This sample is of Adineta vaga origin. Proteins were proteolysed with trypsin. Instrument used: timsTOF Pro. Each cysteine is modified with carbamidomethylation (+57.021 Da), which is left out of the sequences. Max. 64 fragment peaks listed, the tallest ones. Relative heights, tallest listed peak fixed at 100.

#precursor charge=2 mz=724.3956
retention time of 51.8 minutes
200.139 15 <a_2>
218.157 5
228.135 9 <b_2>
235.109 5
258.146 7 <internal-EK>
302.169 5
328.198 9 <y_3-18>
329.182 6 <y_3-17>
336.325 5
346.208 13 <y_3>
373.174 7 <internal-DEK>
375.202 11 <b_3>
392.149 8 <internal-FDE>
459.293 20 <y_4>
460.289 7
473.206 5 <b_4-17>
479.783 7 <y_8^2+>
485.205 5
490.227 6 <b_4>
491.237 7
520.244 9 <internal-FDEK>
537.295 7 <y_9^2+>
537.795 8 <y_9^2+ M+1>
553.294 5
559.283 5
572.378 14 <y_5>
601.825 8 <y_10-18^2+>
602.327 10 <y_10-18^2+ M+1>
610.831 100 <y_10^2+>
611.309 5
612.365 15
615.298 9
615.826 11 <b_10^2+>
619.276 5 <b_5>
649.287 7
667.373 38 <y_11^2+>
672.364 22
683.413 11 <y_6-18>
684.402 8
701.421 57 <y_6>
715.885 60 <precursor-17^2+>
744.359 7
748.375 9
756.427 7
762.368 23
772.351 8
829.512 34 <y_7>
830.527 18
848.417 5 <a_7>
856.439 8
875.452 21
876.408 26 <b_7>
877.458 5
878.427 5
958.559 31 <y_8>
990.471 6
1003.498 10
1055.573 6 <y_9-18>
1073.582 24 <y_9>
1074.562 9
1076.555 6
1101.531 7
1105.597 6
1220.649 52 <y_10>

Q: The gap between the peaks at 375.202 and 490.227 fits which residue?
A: Delta = 115.025; match: aspartate (D) (residue mass 115.027).

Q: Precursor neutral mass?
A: 1446.777 Da, found by subtracting 1.00728 from the m/z and multiplying the difference by 2.

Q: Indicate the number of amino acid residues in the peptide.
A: Residues: 12.

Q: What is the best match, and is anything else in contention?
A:
* NIFDEKEILQAK (99%)

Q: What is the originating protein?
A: Eukaryotic translation initiation factor 3 subunit E (EDS130_LOCUS21595, A0A814RES4, Adineta ricciae), residues 30 to 41; number of other genes with the same peptide: 1.

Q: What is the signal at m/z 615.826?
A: m/z 615.826: b_10^2+, the first 10 residues (NIFDEKEILQ), charge 2+.